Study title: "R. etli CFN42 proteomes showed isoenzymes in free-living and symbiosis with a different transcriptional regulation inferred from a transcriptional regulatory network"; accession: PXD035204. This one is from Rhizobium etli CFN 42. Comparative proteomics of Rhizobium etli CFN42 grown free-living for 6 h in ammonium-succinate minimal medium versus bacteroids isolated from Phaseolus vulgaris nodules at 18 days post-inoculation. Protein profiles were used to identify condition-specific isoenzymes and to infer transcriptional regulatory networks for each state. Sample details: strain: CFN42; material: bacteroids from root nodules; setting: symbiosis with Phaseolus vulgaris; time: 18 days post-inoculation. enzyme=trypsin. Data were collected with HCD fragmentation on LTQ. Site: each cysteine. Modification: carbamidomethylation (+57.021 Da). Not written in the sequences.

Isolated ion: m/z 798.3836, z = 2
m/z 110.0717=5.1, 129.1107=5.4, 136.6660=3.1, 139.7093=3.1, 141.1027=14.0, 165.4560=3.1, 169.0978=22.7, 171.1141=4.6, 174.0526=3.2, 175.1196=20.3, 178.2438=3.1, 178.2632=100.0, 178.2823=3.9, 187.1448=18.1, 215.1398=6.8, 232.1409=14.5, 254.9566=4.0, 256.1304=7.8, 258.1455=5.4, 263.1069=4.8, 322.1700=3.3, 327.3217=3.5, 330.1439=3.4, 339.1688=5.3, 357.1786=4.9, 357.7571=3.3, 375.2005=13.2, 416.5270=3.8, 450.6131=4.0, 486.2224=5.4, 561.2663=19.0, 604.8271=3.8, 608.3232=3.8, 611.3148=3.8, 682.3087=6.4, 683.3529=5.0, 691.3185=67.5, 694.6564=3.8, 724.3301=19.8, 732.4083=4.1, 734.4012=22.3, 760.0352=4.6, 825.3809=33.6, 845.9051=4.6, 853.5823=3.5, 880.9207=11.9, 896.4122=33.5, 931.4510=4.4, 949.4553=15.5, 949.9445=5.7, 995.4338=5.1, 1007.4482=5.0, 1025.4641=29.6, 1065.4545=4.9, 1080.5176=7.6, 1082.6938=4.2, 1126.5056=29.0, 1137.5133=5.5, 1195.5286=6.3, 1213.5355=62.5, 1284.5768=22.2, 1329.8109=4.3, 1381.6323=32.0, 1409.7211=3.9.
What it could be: {"ITPASTEATYADAER": "99%"}
Mass error: +3.2 ppm; Share of listed intensity explained: 60%; Bond coverage: 11 of 14; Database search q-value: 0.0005; Protein's organism: Rhizobium etli; Observed mass: 1594.753 Da
Peak assignments: 141.10: int(PA-CO), 169.10: int(PA), 175.12: y1, 187.14: a2, 215.14: b2, 256.13: int(PAS), 357.18: int(TPAS), 375.20: y3, 486.22: int(PASTE), 561.27: y5, 682.31: y13-H2O^2, 691.32: y13^2, 724.33: y6, 825.38: y7, 896.41: y8, 1007.45: y9-H2O, 1025.46: y9, 1126.51: y10, 1195.53: y11-H2O, 1213.54: y11, 1284.58: y12, 1381.63: y13